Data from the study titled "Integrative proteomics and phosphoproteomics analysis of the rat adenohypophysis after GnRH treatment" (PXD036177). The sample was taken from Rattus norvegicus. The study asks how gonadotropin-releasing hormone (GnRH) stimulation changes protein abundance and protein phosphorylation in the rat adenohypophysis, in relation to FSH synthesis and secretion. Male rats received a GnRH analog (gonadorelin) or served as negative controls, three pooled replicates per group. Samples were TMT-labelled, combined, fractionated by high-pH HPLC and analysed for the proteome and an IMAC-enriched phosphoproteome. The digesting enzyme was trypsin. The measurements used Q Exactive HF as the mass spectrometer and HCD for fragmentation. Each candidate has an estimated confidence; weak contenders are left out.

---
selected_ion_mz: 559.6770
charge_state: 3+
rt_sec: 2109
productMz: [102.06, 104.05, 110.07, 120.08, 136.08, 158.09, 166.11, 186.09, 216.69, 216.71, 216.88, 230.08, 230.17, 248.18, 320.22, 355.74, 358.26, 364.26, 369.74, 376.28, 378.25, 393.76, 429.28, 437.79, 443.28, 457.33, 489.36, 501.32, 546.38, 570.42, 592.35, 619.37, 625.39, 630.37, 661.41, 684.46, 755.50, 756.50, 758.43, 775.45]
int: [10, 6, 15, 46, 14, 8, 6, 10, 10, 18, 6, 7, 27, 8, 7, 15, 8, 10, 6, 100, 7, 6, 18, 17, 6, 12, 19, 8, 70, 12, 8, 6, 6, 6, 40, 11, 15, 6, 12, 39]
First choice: K[TMT6plex]VINAFNDGLK[TMT6plex], weak; [TMT6plex]-KVINAFNDGLK[TMT6plex], weak
Measured neutral mass: 1676.009 Da
Marked peaks (first sequence):
immonium F: 120.08
internal-NA-CO: 158.09
internal-NA: 186.09
internal-ND: 230.08
intact tag: 230.17
y_1-H2O: 358.26
b_5-NH3^2: 369.74
y_1: 376.28
b_5^2: 378.25
b_6-NH3^2: 443.28
b_2: 457.33
y_2: 489.36
y_3: 546.38
b_3: 570.42
y_4: 661.41
b_4: 684.46
b_5: 755.50
y_5-NH3: 758.43
y_5: 775.45